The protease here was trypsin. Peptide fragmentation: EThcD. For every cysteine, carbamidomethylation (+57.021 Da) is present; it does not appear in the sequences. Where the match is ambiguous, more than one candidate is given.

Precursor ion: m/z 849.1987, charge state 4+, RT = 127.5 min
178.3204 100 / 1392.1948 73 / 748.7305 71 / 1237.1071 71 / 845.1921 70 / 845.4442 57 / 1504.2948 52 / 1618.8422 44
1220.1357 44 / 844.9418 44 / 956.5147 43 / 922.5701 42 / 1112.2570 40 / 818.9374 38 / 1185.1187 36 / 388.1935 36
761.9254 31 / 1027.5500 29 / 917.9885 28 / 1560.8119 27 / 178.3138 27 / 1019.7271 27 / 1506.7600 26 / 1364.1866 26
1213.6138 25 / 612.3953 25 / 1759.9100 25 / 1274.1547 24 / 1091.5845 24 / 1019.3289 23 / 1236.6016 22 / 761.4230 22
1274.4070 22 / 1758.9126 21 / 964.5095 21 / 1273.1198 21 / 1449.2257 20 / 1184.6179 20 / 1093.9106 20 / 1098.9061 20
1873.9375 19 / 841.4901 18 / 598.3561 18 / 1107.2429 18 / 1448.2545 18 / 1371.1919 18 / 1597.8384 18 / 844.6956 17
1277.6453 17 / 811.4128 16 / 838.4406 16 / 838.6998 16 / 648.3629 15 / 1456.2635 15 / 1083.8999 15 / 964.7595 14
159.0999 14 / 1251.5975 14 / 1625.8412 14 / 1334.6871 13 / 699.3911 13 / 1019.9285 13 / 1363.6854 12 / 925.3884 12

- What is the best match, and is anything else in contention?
  QQNLQVLDAEGHPLTPDQVDWARPGNILLR [confident]

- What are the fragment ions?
  y(10)++ at 598.3561, z(1) at 159.0999, z(5) at 612.3953, z(8) at 922.5701, z(13)++ at 761.4230, z(14)++ at 818.9374, z(16)++ at 917.9885, z(19)++ at 1091.5845, z(21)++ at 1184.6179, z(22)++ at 1220.1357, z(23)++ at 1277.6453, z(27)++ at 1504.2948, z(29)+++ at 1083.8999, c(3) at 388.1935, c(7) at 841.4901, c(8) at 956.5147, c(9) at 1027.5500, c(11) at 1213.6138, c(14) at 1560.8119, c(16) at 1758.9126, c(17) at 1873.9375, c(22)++ at 1237.1071, c(24)++ at 1363.6854, c(25)++ at 1392.1948, c(26)++ at 1449.2257, c(29)++ at 1618.8422, parent-H2O++++ at 844.6956, parent-NH3++++ at 844.9418, z(13)++ isotope at 761.9254, parent-NH3++++ isotope at 845.1921, parent-NH3++++ 2nd isotope at 845.4442, z(21)++ isotope at 1185.1187, c(24)++ isotope at 1364.1866, c(16) isotope at 1759.9100

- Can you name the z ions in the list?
  z1, z5, z8, z13, z14, z16, z19, z21, z22, z23, z27 and z29.